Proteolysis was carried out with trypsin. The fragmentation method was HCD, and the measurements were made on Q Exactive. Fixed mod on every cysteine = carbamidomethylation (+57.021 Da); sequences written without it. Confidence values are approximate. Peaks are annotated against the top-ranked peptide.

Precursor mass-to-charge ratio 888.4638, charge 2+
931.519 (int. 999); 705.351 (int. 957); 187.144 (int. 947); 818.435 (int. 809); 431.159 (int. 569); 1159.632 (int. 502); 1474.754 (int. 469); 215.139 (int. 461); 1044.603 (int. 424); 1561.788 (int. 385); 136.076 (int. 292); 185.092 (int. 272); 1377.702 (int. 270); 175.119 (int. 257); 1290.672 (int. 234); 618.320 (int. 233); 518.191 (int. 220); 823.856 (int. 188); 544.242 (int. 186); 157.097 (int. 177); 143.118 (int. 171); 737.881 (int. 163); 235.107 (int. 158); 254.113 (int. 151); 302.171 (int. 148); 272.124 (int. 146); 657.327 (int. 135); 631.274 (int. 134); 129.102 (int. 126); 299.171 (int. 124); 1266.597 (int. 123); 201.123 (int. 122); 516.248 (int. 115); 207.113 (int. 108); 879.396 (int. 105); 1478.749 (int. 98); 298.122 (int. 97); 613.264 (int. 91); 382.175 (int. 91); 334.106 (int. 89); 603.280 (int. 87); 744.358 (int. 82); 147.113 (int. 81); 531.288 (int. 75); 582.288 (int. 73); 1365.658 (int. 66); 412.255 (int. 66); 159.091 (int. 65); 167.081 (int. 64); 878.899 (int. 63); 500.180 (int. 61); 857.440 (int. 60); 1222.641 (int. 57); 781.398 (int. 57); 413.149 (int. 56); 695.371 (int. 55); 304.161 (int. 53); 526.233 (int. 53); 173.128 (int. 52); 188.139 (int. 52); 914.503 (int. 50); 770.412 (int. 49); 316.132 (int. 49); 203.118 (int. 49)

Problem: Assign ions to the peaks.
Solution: 175.119 (y1 +R), 304.161 (y2 +E), 531.288 (y4 +NL), 618.320 (y5 +S), 705.351 (y6 +S), 818.435 (y7 +I), 931.519 (y8 +L), 1044.603 (y9 +I), 1159.632 (y10 +D), 1290.672 (y11 +M), 1377.702 (y12 +S), 1474.754 (y13 +P), 737.881 (y13^2), 1561.788 (y14 +S), 781.398 (y14^2), 215.139 (b2 +TI), 302.171 (b3 +S), 187.144 (a2), 157.097 (int SP-28), 167.081 (int SP-18), 173.128 (int IS-28), 185.092 (int SP), 201.123 (int IS), 254.113 (int SPS-18), 272.124 (int SPS), 298.122 (int PSM-18), 316.132 (int PSM), 334.106 (int SMD), 431.159 (int PSMD), 544.242 (int PSMDI), 657.327 (int PSMDIL)

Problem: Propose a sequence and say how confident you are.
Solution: TISPSMDILISSNLER (confidence 0.90); TLSPSMDILISSNLER (confidence 0.10)

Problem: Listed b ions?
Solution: b2 and b3.

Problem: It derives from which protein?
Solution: Threonine synthase (Cthe_1381, A3DF84, Acetivibrio thermocellus), residues 317 to 332 (shared; other genes: 1).

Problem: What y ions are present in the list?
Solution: y1, y2, y4, y5, y6, y7, y8, y9, y10, y11, y12, y13 and y14.

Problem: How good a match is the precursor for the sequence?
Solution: Computed m/z 888.4640, giving -0.3 ppm error.